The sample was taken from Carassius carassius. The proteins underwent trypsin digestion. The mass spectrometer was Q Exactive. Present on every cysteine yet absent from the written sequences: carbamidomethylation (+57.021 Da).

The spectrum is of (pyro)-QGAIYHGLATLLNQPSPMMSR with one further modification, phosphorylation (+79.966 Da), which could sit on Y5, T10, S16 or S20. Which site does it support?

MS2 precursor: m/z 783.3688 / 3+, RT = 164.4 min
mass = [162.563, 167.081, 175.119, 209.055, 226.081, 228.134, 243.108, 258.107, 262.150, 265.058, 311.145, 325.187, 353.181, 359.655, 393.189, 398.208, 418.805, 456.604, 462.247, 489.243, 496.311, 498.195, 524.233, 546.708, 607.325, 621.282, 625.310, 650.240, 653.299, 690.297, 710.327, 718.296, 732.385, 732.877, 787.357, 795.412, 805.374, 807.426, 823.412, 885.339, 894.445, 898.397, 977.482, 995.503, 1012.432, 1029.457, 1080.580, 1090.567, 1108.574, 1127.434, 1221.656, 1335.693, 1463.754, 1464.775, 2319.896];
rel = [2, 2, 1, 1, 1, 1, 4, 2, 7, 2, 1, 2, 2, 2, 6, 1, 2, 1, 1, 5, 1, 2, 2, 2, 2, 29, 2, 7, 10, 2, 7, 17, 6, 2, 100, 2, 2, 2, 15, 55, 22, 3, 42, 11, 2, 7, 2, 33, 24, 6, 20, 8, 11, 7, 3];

Take y2 at 262.150, y3 at 393.189 and y5 at 621.282: this evidence fits S16 and not S20. Localization to S16 is in line with y7 at 885.339, b11 at 1108.574 and b12 at 1221.656; localization to T10 is not. S16 accounts for y7 at 885.339, b9 at 894.445 and b11 at 1108.574, which Y5 cannot do. The modification is placed on S16, which gives (pyro)-QGAIYHGLATLLNQPS(ph)PMMSR.

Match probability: 0.99
Fragment ions:
- y1, 175.119
- y2, 262.150
- y3, 393.189
- y4, 524.233
- y5, 621.282
- y5 2+, 311.145
- y7, 885.339
- y9, 1127.434
- b4, 353.181
- b6, 653.299
- b7, 710.327
- b8, 823.412
- b9, 894.445
- b10, 995.503
- b11, 1108.574
- b12, 1221.656
- b13, 1335.693
- b14, 1463.754
- b14 2+, 732.385
- y6-H3PO4, 690.297
- y7-H3PO4, 787.357
- y8-H2O 2+, 498.195
- y9-H3PO4, 1029.457
- b10-H2O, 977.482
- b10-H2O 2+, 489.243
- b11-H2O, 1090.567
- a4, 325.187
- a6, 625.310
- a8, 795.412
- a11, 1080.580
- int LN, 228.134
- int NQ, 243.108
- int PS(ph), 265.058